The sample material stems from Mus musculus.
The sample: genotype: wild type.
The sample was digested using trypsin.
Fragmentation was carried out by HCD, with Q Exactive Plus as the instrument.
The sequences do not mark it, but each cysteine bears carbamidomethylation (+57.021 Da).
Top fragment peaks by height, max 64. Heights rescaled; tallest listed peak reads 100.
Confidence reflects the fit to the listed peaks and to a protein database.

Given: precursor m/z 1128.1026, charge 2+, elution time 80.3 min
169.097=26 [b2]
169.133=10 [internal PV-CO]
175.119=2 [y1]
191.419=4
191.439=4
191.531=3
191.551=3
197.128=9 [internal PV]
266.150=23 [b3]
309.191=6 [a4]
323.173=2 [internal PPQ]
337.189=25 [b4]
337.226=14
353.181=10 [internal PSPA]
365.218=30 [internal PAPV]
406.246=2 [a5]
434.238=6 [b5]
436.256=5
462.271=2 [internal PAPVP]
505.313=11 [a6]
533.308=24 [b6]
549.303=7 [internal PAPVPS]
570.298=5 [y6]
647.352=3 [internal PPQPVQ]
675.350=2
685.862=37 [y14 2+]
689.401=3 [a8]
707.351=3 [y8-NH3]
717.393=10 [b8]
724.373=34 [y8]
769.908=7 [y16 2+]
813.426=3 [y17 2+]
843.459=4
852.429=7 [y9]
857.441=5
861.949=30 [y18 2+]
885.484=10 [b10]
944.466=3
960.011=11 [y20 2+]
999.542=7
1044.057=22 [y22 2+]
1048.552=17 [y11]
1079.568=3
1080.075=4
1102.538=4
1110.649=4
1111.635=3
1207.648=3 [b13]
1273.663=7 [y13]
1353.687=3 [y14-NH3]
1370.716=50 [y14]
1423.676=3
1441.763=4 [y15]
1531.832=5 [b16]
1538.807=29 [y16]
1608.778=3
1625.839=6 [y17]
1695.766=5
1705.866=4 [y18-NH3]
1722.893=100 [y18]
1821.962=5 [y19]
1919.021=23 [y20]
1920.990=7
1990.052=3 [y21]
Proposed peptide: PAPAPVPSPAPPQPVQPGPPGGSR
How sure: almost certain
Precursor mass error: +2.1 ppm
Share of listed intensity explained: 88%
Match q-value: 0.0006
From protein: Rabphilin-3A (Rph3a, P47708)
Residues: 277-300
Species: Mus musculus
Stretches of unproven order: P1-A2, P12-Q13, P14-V15, P17-G18, P19-S23